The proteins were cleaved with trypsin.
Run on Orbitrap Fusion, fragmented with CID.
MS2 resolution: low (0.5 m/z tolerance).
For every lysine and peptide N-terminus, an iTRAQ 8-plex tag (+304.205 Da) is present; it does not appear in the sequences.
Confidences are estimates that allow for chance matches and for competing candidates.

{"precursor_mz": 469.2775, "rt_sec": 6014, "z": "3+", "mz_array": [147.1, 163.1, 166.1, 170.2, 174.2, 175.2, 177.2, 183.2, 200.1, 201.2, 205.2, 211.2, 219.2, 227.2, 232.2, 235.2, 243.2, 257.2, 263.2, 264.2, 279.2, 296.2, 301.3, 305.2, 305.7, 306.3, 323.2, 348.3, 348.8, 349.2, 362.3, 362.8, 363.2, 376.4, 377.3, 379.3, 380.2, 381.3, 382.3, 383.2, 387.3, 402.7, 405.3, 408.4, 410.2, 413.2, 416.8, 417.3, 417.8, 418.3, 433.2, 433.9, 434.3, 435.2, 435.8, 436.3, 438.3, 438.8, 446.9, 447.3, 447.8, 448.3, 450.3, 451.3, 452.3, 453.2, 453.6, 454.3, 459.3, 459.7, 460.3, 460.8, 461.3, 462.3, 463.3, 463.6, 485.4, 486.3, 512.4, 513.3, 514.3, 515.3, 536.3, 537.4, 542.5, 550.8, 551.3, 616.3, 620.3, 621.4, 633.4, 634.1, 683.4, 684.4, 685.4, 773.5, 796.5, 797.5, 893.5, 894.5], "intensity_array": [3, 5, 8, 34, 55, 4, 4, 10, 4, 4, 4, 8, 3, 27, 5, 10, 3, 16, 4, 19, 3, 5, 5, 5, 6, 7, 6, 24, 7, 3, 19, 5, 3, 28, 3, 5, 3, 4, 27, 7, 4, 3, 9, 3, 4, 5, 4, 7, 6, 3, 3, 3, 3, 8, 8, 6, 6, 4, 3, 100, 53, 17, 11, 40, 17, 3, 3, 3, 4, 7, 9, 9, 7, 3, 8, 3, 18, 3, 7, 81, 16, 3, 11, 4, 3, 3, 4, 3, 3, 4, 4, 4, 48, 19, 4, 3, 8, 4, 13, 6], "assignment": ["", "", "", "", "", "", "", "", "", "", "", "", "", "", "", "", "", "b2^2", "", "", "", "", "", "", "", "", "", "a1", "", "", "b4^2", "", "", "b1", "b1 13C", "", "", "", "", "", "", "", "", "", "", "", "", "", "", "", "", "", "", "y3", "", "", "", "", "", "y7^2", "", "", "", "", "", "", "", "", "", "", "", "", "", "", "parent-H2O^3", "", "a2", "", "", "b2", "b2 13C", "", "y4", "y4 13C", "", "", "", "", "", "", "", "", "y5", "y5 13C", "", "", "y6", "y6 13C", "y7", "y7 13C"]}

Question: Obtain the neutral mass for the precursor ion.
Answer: 1404.811 Da = 3 × (m/z − 1.00728).

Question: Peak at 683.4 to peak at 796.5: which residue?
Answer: gap=113.1; residue=leucine or isoleucine (L/I); residue mass=113.1

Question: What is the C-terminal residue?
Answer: Arginine [R].

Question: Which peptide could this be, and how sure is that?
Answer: AHPLFTFLR
Confidence: firm, 99%
Competing matches: none found

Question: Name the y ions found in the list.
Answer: y3, y4, y5, y6 and y7.

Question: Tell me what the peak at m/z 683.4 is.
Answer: Peak at m/z 683.4, assigned y5: the last 5 residues (FTFLR), charge 1+.